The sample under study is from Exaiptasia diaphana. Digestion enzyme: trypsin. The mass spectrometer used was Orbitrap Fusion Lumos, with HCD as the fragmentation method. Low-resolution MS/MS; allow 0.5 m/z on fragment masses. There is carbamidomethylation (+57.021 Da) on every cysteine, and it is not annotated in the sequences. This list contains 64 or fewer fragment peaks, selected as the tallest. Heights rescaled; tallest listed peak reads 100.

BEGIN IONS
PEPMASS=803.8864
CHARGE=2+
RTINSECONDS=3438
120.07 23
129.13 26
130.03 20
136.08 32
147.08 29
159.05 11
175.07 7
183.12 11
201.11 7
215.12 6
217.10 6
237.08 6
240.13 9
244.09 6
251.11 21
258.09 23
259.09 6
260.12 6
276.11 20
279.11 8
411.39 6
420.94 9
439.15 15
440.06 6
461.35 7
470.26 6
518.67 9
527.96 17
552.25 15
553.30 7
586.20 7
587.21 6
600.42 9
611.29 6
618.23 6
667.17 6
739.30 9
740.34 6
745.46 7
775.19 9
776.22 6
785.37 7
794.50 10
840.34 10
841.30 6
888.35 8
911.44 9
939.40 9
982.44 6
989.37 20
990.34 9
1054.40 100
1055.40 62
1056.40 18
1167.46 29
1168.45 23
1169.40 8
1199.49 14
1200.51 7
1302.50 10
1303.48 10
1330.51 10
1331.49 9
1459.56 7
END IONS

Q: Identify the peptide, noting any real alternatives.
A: DYEPITLEEAQNGK
Confidence: 99%

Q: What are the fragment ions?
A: 136.08 (imm(Y)), 147.08 (y1), 129.13 (y1-H2O), 251.11 (a2), 989.37 (y9), 1199.49 (y11), 990.34 (y9 M+1), 600.42 (y11^2 or b5-H2O), 775.19 (y7), 279.11 (b2), 888.35 (y8), 1200.51 (y11 M+1), 618.23 (b5)

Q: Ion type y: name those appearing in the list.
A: y1, y7, y8, y9 and y11.